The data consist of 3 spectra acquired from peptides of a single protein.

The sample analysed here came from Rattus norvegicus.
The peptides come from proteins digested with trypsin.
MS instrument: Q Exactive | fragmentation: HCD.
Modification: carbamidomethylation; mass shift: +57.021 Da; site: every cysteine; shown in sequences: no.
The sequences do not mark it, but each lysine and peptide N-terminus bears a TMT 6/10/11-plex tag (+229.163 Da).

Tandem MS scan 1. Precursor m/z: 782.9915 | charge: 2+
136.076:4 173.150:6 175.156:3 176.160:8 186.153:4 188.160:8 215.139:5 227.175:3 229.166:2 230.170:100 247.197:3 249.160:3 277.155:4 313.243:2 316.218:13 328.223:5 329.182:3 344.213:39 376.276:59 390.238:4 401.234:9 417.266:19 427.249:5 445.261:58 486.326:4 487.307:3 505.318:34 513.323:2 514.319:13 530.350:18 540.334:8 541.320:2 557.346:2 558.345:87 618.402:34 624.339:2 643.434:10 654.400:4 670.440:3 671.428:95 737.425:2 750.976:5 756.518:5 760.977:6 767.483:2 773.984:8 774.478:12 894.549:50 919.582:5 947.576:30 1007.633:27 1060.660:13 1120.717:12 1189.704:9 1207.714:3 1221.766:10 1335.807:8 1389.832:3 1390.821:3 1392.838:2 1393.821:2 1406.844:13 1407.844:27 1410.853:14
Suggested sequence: NTLIIYLEK [near certain, 99%]
Marked peaks:
136.076 4 imm. Y
173.150 6 none
175.156 3 none
176.160 8 none
186.153 4 none
188.160 8 none
215.139 5 internal TL
227.175 3 internal LI
229.166 2 none
230.170 100 whole tag
247.197 3 none
249.160 3 internal IY-CO
277.155 4 internal IY
313.243 2 none
316.218 13 a1+
328.223 5 internal TLI
329.182 3 none
344.213 39 b1+
376.276 59 y1+
390.238 4 internal IIY
401.234 9 none
417.266 19 a2+
427.249 5 b2-H2O+
445.261 58 b2+
486.326 4 none
487.307 3 y2-H2O+
505.318 34 y2+
513.323 2 none
514.319 13 none
530.350 18 a3+
540.334 8 b3-H2O+
541.320 2 b3-NH3+
557.346 2 none
558.345 87 b3+
618.402 34 y3+
624.339 2 none
643.434 10 a4+
654.400 4 b4-NH3+
670.440 3 none
671.428 95 b4+
737.425 2 none
750.976 5 none
756.518 5 none
760.977 6 none
767.483 2 b5-NH3+
773.984 8 precursor-H2O++
774.478 12 precursor-NH3++
894.549 50 y5+
919.582 5 a6+
947.576 30 b6+
1007.633 27 y6+
1060.660 13 b7+
1120.717 12 y7+
1189.704 9 b8+
1207.714 3 none
1221.766 10 y8+
1335.807 8 none
1389.832 3 none
1390.821 3 none
1392.838 2 none
1393.821 2 none
1406.844 13 none
1407.844 27 none
1410.853 14 none

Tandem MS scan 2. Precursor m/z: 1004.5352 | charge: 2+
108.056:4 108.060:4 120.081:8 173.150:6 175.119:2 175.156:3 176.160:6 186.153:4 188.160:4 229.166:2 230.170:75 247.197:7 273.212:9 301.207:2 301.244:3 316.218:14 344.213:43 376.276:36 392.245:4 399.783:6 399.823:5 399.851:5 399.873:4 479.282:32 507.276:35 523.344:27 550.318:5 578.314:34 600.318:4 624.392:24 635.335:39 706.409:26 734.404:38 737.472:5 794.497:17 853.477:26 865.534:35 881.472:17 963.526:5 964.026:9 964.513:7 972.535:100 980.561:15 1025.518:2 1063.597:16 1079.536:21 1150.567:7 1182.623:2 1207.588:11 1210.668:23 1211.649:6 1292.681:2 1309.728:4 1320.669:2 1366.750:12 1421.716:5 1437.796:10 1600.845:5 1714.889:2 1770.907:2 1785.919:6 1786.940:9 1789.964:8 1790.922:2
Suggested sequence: NYAGVFM(+15.99)DAGLTFK [near certain, 99%]
Marked peaks:
108.056 4 none
108.060 4 none
120.081 8 imm. F
173.150 6 none
175.119 2 none
175.156 3 none
176.160 6 none
186.153 4 none
188.160 4 none
229.166 2 none
230.170 75 whole tag
247.197 7 none
273.212 9 none
301.207 2 none
301.244 3 none
316.218 14 a1+
344.213 43 b1+
376.276 36 y1+
392.245 4 none
399.783 6 none
399.823 5 none
399.851 5 none
399.873 4 none
479.282 32 a2+
507.276 35 b2+
523.344 27 y2+
550.318 5 a3+
578.314 34 b3+
600.318 4 none
624.392 24 y3+
635.335 39 b4+
706.409 26 a5+
734.404 38 b5+
737.472 5 y4+
794.497 17 y5+
853.477 26 a6+
865.534 35 y6+
881.472 17 b6+
963.526 5 y7-NH3+
964.026 9 none
964.513 7 b7-CH4SO+
972.535 100 precursor-CH4SO++
980.561 15 y7+
1025.518 2 none
1063.597 16 y8-CH4SO+
1079.536 21 b8-CH4SO+
1150.567 7 b9-CH4SO+
1182.623 2 none
1207.588 11 b10-CH4SO+
1210.668 23 y9-CH4SO+
1211.649 6 none
1292.681 2 none
1309.728 4 y10-CH4SO+
1320.669 2 none
1366.750 12 y11-CH4SO+
1421.716 5 none
1437.796 10 y12-CH4SO+
1600.845 5 none
1714.889 2 none
1770.907 2 none
1785.919 6 none
1786.940 9 none
1789.964 8 none
1790.922 2 none

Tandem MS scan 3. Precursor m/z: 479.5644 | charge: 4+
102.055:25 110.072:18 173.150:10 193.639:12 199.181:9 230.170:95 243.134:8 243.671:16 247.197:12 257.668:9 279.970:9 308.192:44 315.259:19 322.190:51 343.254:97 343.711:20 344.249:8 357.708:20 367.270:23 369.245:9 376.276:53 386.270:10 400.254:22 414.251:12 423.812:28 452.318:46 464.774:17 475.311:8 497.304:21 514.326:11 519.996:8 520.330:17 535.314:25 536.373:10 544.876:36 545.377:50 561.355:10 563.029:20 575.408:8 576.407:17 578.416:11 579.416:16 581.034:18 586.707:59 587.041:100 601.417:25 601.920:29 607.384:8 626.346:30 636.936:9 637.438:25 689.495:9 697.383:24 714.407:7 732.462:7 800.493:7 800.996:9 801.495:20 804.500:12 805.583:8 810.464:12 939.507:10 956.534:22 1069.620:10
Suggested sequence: RQEALELIKK [near certain, 99%]
Marked peaks:
102.055 25 imm. E
110.072 18 none
173.150 10 none
193.639 12 b1++
199.181 9 none
230.170 95 whole tag
243.134 8 none
243.671 16 none
247.197 12 none
257.668 9 b2++
279.970 9 none
308.192 44 none
315.259 19 none
322.190 51 b3++
343.254 97 none
343.711 20 none
344.249 8 none
357.708 20 b4++
367.270 23 y2++
369.245 9 none
376.276 53 y1+
386.270 10 b1+
400.254 22 none
414.251 12 b5++
423.812 28 y3++
452.318 46 none
464.774 17 none
475.311 8 precursor-NH3++++
497.304 21 b2-NH3+
514.326 11 b2+
519.996 8 none
520.330 17 none
535.314 25 b7++
536.373 10 none
544.876 36 y5++
545.377 50 none
561.355 10 none
563.029 20 none
575.408 8 none
576.407 17 none
578.416 11 none
579.416 16 none
581.034 18 none
586.707 59 none
587.041 100 none
601.417 25 y6++
601.920 29 y6++ isotope
607.384 8 none
626.346 30 b3-NH3+
636.936 9 y7++
637.438 25 none
689.495 9 none
697.383 24 b4-NH3+
714.407 7 b4+
732.462 7 none
800.493 7 none
800.996 9 none
801.495 20 none
804.500 12 none
805.583 8 none
810.464 12 b5-NH3+
939.507 10 b6-NH3+
956.534 22 b6+
1069.620 10 b7+

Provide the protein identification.
Complement C3 (C3, P01026).